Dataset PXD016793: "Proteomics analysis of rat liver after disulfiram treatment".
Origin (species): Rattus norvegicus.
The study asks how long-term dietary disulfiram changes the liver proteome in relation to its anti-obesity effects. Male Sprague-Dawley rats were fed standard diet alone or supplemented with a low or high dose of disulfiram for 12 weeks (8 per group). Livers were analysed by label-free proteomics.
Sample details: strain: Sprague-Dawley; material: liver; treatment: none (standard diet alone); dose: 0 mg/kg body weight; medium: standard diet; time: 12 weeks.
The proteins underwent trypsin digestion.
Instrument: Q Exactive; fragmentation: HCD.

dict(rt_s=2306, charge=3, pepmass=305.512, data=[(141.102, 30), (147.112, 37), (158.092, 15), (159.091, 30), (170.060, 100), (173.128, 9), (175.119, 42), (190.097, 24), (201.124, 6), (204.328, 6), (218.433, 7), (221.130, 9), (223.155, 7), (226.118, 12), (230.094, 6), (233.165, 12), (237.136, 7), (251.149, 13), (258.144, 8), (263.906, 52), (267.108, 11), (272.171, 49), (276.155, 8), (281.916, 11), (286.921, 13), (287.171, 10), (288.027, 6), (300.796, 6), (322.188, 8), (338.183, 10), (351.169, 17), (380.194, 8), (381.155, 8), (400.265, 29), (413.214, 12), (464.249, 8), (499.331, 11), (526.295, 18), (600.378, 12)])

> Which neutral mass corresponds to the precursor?
913.514 Da, found by subtracting 1.00728 from the m/z and multiplying the difference by 3.

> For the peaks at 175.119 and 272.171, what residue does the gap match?
The gap comes to 97.052. The residue that fits is proline (P), residue mass 97.053.

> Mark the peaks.
ion	m/z
y1-NH3	158.092
W immonium	159.091
y1	175.119
y2	272.171
b6²⁺	322.188
y3	400.265
y4	499.331
y5	600.378

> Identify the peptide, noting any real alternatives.
WGATVKPR [99%]

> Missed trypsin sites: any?
Missed sites: 0.

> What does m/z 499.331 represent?
At m/z 499.331: y4, corresponding to the last 4 residues (VKPR), charge 1+.

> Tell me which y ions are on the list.
y1, y2, y3, y4 and y5.

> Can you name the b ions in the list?
b6.